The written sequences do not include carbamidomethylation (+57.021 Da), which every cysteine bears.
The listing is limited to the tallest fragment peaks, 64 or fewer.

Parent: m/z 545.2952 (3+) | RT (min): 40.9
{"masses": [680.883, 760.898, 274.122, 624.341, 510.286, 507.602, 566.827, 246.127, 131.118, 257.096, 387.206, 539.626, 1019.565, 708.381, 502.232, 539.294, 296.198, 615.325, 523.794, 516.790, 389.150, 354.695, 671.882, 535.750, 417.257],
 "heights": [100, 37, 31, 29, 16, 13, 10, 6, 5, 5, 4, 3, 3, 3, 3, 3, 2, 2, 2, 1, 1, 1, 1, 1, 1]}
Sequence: ICIDIPTIYQKNR
Match confidence: high, 99%
PTMs: only the fixed ones; Molecular formula: C72H120N20O21S; Bond coverage: 7 of 12; Order not shown by the fragments: P6-I8, Y9-Q10, K11-R13
Marked peaks:
mz,ion
246.127,a2
274.122,b2
354.695,y5²⁺
387.206,b3
389.150,internal CID
417.257,y3
502.232,b4
507.602,y12³⁺
510.286,y8²⁺
539.294,parent-H2O³⁺
539.626,parent-NH3³⁺
566.827,y9²⁺
624.341,y10²⁺
671.882,y11-H2O²⁺
680.883,y11²⁺
708.381,y5
760.898,y12²⁺
1019.565,y8

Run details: Peptide fragmentation: HCD. Origin: chemical peptide synthesis.